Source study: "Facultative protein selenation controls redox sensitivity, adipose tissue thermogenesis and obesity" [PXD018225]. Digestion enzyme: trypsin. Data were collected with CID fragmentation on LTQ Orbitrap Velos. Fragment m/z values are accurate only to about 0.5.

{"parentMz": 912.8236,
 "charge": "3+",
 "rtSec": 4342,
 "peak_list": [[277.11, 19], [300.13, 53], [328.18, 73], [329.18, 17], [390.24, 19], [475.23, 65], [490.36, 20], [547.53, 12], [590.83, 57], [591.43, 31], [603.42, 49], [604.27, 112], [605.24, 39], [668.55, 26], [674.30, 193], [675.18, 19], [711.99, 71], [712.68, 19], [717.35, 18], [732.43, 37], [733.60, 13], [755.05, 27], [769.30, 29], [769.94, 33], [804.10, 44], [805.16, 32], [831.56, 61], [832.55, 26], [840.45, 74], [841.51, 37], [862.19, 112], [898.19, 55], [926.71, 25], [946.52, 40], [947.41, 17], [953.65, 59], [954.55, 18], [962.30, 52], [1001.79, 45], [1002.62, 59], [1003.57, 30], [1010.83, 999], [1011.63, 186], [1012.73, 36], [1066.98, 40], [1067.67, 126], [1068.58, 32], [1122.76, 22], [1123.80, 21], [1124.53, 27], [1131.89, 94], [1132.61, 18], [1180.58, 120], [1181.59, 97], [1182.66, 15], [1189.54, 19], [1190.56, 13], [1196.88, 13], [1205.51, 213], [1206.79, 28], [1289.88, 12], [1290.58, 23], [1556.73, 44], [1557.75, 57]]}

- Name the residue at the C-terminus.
  K, lysine.

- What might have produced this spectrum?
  {"C[Nethylmaleimide]VFELPAENAK[TMT6plex]PHDVEINK[TMT6plex]": "confident, 99%"}

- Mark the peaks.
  {"300.13": "a2", "328.18": "b2", "475.23": "b3", "490.36": "y2", "590.83": "y8++", "603.42": "y3", "604.27": "b4", "605.24": "b4 isotope", "674.30": "y14+++", "717.35": "b5", "732.43": "y4", "733.60": "y4 isotope", "831.56": "y5", "832.55": "y5 isotope", "862.19": "y11++", "926.71": "y12++", "946.52": "y6", "947.41": "y6 isotope", "962.30": "y13++", "1010.83": "y14++", "1122.76": "y16-H2O++", "1131.89": "y16++", "1180.58": "y8", "1181.59": "y8 isotope", "1205.51": "y17++", "1556.73": "b11"}